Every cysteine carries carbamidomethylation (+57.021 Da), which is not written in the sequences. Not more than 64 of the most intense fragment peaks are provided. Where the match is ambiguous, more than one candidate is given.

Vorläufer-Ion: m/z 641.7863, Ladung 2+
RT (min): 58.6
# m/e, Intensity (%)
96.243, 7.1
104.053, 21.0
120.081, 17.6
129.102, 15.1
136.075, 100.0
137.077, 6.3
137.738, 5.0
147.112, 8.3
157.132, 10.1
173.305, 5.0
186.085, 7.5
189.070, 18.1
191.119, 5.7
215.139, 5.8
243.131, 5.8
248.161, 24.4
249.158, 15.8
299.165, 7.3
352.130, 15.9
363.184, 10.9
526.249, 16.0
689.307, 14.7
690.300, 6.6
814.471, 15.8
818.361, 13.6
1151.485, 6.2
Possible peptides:
  MGYIEYYDTK (confidence 99%)
Modified residues: none
Chemical formula: C59H83N11O19S
Monoisotopic mass: 1281.5587 Da
Precursor mass error: -0.5 ppm
Share of listed intensity explained: 72%
Bonds covered: 8 of 9
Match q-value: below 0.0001
Protein: Oligopeptide transport system permease protein AmiC (amiC, P0A4M7)
Stretches of unproven order: M1-G2
Assignments:
104.05: immonium M
129.10: y1-H2O+
136.08: immonium Y
137.08: immonium Y M+1
147.11: y1+
189.07: b2+
215.14: internal IE-CO
243.13: internal IE
248.16: y2+
352.13: b3+
363.18: y3+
526.25: y4+
689.31: y5+
818.36: y6+

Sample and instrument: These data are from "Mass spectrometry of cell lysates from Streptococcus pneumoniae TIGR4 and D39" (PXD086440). Organisms in this study: Streptococcus pneumoniae TIGR4 and Streptococcus pneumoniae D39. The protease here was trypsin. The data come from Q Exactive HF.